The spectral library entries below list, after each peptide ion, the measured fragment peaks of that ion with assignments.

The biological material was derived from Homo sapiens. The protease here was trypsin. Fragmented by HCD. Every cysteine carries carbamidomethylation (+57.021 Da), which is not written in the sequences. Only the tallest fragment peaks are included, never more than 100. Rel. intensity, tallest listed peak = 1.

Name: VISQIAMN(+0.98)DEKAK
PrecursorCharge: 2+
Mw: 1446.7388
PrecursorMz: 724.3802
mz: [120.781, 129.103, 130.721, 147.113, 153.380, 155.120, 162.323, 178.391, 180.827, 185.166, 199.073, 213.161, 216.099, 242.150, 281.054, 299.064, 311.172, 329.185, 331.375, 337.085, 339.171, 379.276, 410.237, 428.256, 475.290, 509.993, 559.240, 590.316, 591.797, 618.307, 659.304, 705.345, 836.390, 837.381, 857.829, 907.429, 1020.518, 1021.503, 1042.980, 1235.601]
relInt: [0.05, 0.36, 0.06, 0.10, 0.06, 0.06, 0.06, 0.06, 0.07, 1.00, 0.07, 0.67, 0.47, 0.07, 0.09, 0.11, 0.11, 0.58, 0.09, 0.09, 0.09, 0.09, 0.11, 0.12, 0.39, 0.34, 0.15, 0.57, 0.12, 0.18, 0.16, 0.80, 0.68, 0.20, 0.12, 0.77, 0.42, 0.13, 0.11, 0.36]
annotation: [null, "y1-H2O", null, "y1", null, null, null, null, null, "a2", null, "b2", "SQ internal", "QI internal", null, null, "ISQ-H2O internal", "ISQ internal", null, null, null, null, "b4-H2O", "b4", "y4", null, null, "y5", null, "y11²⁺", null, "y6", "y7", null, null, "y8", "y9", null, null, "y11"]
Assignment confidence: secure

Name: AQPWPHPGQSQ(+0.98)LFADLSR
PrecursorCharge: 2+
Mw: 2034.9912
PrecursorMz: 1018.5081
mz: [110.072, 125.072, 141.782, 158.093, 159.092, 162.103, 166.062, 175.119, 183.077, 200.104, 207.125, 235.120, 256.146, 284.141, 297.157, 341.163, 375.239, 395.173, 484.248, 490.264, 518.254, 659.844, 660.337, 685.333, 708.370, 717.352, 718.338, 719.866, 777.397, 821.457, 918.955, 919.464, 945.445, 952.869, 1037.533, 1222.623, 1318.684, 1319.669, 1347.592, 1553.809, 1554.777]
relInt: [0.14, 0.05, 0.02, 0.02, 0.06, 0.03, 0.06, 0.05, 0.07, 0.17, 0.20, 0.61, 0.35, 0.31, 0.03, 0.06, 0.36, 0.04, 0.04, 0.13, 0.15, 0.05, 0.15, 0.03, 0.06, 0.05, 0.04, 0.06, 0.32, 0.06, 0.21, 0.29, 0.05, 0.04, 0.07, 0.06, 0.17, 1.00, 0.05, 0.33, 0.24]
annotation: ["H immonium", null, null, "y1-NH3", "W immonium", null, null, "y1", "b2-NH3", "b2", "PH-CO internal", "PH internal", "PW-CO internal", "PW internal", "b3", null, "y3", null, null, "y4", "PWPH internal", null, "y12²⁺", null, "y6", "b6", null, "y13-H2O²⁺", "y14²⁺", "y7", "y16²⁺", "y16²⁺ isotope", null, null, "y9", "y11", null, "y12", null, null, null]
Assignment confidence: secure

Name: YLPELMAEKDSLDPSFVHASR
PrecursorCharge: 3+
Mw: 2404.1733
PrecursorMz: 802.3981
mz: [119.049, 120.081, 129.102, 136.076, 175.119, 185.092, 199.108, 227.102, 230.150, 235.627, 240.134, 249.159, 250.988, 261.122, 262.152, 277.154, 298.140, 314.148, 332.161, 333.189, 340.187, 358.696, 395.229, 402.212, 407.203, 413.265, 441.732, 443.233, 450.737, 453.220, 470.246, 471.235, 501.234, 503.251, 508.249, 514.270, 542.262, 543.779, 547.924, 559.270, 569.314, 606.288, 615.289, 616.332, 634.987, 635.317, 644.326, 665.820, 670.305, 671.306, 688.360, 698.327, 698.683, 704.345, 707.329, 710.349, 716.382, 729.875, 730.373, 747.371, 759.354, 775.378, 794.394, 799.396, 829.911, 874.471, 882.451, 890.394, 895.429, 898.920, 900.467, 914.415, 915.433, 943.453, 951.973, 1001.458, 1002.491, 1003.473, 1007.480, 1015.494, 1017.478, 1056.021, 1056.500, 1065.021, 1096.538, 1114.539, 1115.579, 1128.579, 1132.530, 1211.559, 1215.609, 1217.642, 1229.570, 1330.637, 1375.714, 1458.713, 1459.747, 1505.731, 1506.704, 1659.795]
relInt: [0.01, 0.01, 0.07, 0.41, 0.03, 0.05, 0.16, 0.31, 0.02, 0.06, 0.01, 0.61, 0.01, 0.01, 0.06, 0.13, 0.01, 0.02, 0.02, 0.11, 0.25, 0.06, 0.01, 0.05, 0.02, 0.03, 0.03, 0.03, 0.79, 0.02, 0.28, 0.08, 0.01, 0.03, 0.06, 0.03, 0.05, 0.03, 0.01, 0.04, 0.20, 0.02, 0.15, 0.03, 0.01, 0.03, 0.01, 0.01, 0.01, 0.09, 0.08, 0.02, 0.01, 0.05, 0.02, 0.46, 0.15, 0.05, 0.07, 0.01, 0.07, 0.03, 0.05, 0.04, 0.12, 0.01, 0.03, 0.06, 0.16, 0.01, 1.00, 0.05, 0.02, 0.01, 0.15, 0.04, 0.01, 0.11, 0.01, 0.16, 0.05, 0.03, 0.04, 0.43, 0.01, 0.06, 0.05, 0.04, 0.03, 0.03, 0.07, 0.01, 0.37, 0.08, 0.08, 0.03, 0.03, 0.04, 0.04, 0.03]
annotation: [null, "F immonium", null, "Y immonium", "y1", "PS internal", "PE-CO internal", "PE internal", null, "y4²⁺", null, "a2", null, null, "y2", "b2", null, "PSF-H2O internal", "PSF internal", "y3", "LPE internal", "y6²⁺", null, "y7²⁺", null, null, "y8-H2O²⁺", null, "y8²⁺", "y4-NH3", "y4", "SFVH internal", null, "b4", "y9²⁺", null, "PELMA internal", null, null, null, "y5", null, null, "b5", null, null, null, "y12²⁺", null, "PELMAE internal", null, null, null, null, null, "y19³⁺", "y6", "y13²⁺", "y13²⁺ isotope", "b6", null, null, "y14²⁺", null, "y15²⁺", null, "y8-H2O", null, "y16²⁺", null, "y8", null, null, "y17-NH3²⁺", "y17²⁺", null, null, null, "y18-H2O²⁺", "y9", null, "y19-H2O²⁺", "y19-NH3²⁺", "y19²⁺", null, null, null, "y10", null, null, "y11", null, null, "y12", null, null, null, "b13", null, null]
Assignment confidence: secure